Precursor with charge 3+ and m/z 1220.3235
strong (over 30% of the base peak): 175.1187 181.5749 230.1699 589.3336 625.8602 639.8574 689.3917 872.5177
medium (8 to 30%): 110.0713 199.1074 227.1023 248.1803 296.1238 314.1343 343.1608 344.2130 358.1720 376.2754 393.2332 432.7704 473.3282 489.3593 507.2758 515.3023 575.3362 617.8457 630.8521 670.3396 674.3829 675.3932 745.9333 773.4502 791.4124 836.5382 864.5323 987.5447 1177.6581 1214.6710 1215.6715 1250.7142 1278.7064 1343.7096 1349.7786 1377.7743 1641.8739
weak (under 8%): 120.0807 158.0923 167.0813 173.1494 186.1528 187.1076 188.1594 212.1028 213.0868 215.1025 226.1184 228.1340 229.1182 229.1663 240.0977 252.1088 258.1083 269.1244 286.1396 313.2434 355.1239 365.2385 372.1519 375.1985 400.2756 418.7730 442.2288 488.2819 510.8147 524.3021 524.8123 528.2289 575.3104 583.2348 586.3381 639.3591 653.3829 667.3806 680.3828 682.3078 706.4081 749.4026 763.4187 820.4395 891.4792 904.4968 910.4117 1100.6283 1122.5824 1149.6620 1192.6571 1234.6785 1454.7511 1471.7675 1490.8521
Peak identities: y1-NH3 = 158.0923, y1 = 175.1187, int(SV) = 187.1076, int(PE-CO) = 199.1074, int(VD) = 215.1025, int(PE) = 227.1023, int(NL) = 228.1340, int(LD) = 229.1182, tag ion = 230.1699, int(QE-H2O) = 240.0977, int(QE) = 258.1083, int(DGL) = 286.1396, int(PSE-H2O) = 296.1238, int(PSE) = 314.1343, int(NLD) = 343.1608, y3-NH3 = 358.1720, a1 = 365.2385, int(QEN) = 372.1519, y3 = 375.1985, b1 = 393.2332, b3++ = 432.7704, int(NLDV) = 442.2288, y4 = 488.2819, b2 = 507.2758, b5++ = 524.8123, int(PESVD) = 528.2289, y5 = 575.3104, b6++ = 589.3336, b7-H2O++ = 630.8521, b7++ = 639.8574, y6 = 674.3829, b8-H2O++ = 680.3828, b8++ = 689.3917, b9++ = 745.9333, y7 = 773.4502, a3 = 836.5382, b3 = 864.5323, y8 = 872.5177, y9 = 987.5447, y10 = 1100.6283, a6 = 1149.6620, b6 = 1177.6581, y11 = 1214.6710, y11 M+1 = 1215.6715, a7 = 1250.7142, b7 = 1278.7064, y12 = 1343.7096, a8 = 1349.7786, b8 = 1377.7743, y13-NH3 = 1454.7511, y13 = 1471.7675, b9 = 1490.8521, y15 = 1641.8739
Call: [+229.1629]-YNK[+229.1629]PSETVIPESVDGLQENLDVVVSLAER
Est. probability: 0.99
Close rivals: n/a
Theoretical neutral mass: 3657.9507 Da
Precursor error: -0.6 ppm
Bonds covered: 21 of 28
From protein: Cell division cycle protein 16 homolog (Cdc16, Q8R349)
Position in protein: 212-240

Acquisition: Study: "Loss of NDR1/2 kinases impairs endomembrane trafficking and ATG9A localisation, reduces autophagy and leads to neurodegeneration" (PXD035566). Derived from Mus musculus. Experimental condition: strain: C57BL/6J background; material: hippocampus; time: postnatal day 20; extract: total proteome (phospho-enrichment flow-through), high-pH reversed-phase fraction; tmt mix: 5 control and 5 Ndr1/2 double knockout hippocampi; fraction: high-pH fraction 4. Proteins were subjected to digestion with trypsin. Mass spectrometer: Orbitrap Eclipse. Fragmentation method: HCD.